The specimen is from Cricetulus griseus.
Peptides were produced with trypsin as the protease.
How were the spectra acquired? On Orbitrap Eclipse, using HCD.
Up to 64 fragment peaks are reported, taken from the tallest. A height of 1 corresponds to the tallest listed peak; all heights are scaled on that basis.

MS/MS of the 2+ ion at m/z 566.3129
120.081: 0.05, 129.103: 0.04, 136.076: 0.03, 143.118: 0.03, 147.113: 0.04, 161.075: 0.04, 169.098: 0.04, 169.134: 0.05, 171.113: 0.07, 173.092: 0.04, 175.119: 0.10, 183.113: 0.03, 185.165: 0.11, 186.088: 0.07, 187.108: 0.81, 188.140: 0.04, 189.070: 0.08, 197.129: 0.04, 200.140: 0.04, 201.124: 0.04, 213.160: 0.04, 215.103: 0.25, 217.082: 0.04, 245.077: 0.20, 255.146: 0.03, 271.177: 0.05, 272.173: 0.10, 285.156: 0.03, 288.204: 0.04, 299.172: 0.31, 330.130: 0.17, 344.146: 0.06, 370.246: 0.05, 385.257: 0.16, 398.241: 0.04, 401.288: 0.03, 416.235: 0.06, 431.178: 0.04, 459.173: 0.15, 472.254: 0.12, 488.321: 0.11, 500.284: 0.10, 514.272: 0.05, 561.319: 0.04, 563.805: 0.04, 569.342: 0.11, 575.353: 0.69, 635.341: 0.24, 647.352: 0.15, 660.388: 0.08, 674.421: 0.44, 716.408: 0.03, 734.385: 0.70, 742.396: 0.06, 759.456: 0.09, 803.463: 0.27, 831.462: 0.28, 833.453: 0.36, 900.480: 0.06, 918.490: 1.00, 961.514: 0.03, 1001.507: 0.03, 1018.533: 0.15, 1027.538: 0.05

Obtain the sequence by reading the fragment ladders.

Precursor m/z = 566.3129, charge = 2+, neutral mass = 1130.611 Da.

y ladder from the C-terminus, baseline water + proton = 19.018:
y1 175.119: +156.101 = R
y2 272.173: +97.054 = P
y3 385.257: +113.084 = L/I
y4 500.284: +115.027 = D
y5 647.352: +147.068 = F
y6 734.385: +87.033 = S
y7 833.453: +99.068 = V
y8 961.514: +128.061 = Q
y9 1018.533: +57.019 = G
From the last y ion up to MH+: 113.09 = L/I

From the N-terminus, the b series, with one proton (1.007) as its origin:
b2 171.113: +170.106 = a gap that could be A + V, or G + L/I
b3 299.172: +128.059 = Q
b4 398.241: +99.069 = V

The peptide in the match is LGQVSFDLPR, at 1130.608 Da by calculation. Telling L from I takes more than these masses.

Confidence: 99%
Matched peaks:
* 120.081 = imm. F
* 143.118 = a2+
* 171.113 = b2+
* 175.119 = y1+
* 255.146 = y2-NH3+
* 271.177 = a3+
* 272.173 = y2+
* 285.156 = GQV internal
* 299.172 = b3+
* 370.246 = a4+
* 385.257 = y3+
* 398.241 = b4+
* 472.254 = y8-H2O++
* 500.284 = y4+
* 647.352 = y5+
* 734.385 = y6+
* 833.453 = y7+
* 961.514 = y8+
* 1001.507 = y9-NH3+
* 1018.533 = y9+
Further peaks fit a co-eluting peptide: DVDEVSSLIR (2+), giving b2+ 215.103, y2+ 288.204, b3+ 330.130, y3+ 401.288, b4+ 459.173, y4+ 488.321, y5+ 575.353, y6+ 674.421, y7+ 803.463, y8+ 918.490